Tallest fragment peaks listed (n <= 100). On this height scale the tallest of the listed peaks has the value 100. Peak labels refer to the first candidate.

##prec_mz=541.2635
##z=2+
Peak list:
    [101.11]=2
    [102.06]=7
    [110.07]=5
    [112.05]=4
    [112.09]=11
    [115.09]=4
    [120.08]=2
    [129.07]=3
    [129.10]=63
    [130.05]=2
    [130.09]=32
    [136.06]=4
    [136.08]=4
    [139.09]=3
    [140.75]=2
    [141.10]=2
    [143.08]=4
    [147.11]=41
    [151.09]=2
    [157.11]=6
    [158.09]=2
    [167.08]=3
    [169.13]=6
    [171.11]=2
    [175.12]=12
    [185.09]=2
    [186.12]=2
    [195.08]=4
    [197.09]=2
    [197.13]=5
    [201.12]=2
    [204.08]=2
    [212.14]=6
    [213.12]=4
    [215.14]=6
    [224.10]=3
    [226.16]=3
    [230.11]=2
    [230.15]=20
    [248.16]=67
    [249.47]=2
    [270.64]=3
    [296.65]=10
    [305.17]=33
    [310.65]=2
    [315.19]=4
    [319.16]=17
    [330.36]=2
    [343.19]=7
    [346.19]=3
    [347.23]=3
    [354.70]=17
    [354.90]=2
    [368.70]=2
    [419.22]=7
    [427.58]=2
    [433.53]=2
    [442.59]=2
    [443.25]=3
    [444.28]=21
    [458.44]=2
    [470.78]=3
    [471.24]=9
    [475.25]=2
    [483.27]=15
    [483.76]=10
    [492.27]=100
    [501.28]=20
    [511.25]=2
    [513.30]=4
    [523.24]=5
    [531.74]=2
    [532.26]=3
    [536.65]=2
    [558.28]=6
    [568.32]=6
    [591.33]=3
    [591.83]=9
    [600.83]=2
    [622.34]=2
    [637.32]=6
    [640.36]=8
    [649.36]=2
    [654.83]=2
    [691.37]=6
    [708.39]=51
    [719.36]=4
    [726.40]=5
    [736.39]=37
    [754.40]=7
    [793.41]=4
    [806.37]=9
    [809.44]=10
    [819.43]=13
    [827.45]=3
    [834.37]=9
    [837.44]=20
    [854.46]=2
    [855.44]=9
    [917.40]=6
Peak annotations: imm(K) at 101.11, imm(R-NH3) at 112.09, y1-H2O at 129.10, y1-NH3 at 130.09, y1 at 147.11, y2-H3PO4 at 230.15, b6-H2O(2+) at 368.70, b7-H3PO4(2+) at 419.22, prec-H3PO4(2+) at 492.27, prec-H2O(2+) at 532.26, b5 at 568.32, a6 at 726.40, b6-H2O at 736.39, b6 at 754.40, y7-H3PO4 at 827.45, b7-H3PO4 at 837.44, b7-H2O at 917.40
Best candidate: RADKPWT[+79.9663]K, probability 99%
Modifications: phosphorylation on T7
Elemental formula: C45H73N14O15P
Precursor mass error: +0.6 ppm
Matched intensity: 40%
From protein: Phosphatase and actin regulator 4 (PHACTR4, Q8IZ21)
Location: 659-666
Precursor neutral mass: 1080.512 Da
Residues the ladder does not order: R1-P5

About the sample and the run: Sample source (organism): Homo sapiens. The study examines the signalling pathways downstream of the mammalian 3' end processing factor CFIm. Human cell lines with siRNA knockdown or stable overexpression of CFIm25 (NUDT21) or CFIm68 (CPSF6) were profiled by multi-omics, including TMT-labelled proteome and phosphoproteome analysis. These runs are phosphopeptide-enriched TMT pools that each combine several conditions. Experimental condition: material: cultured cells (cell line). Spectra were acquired on Q Exactive HF.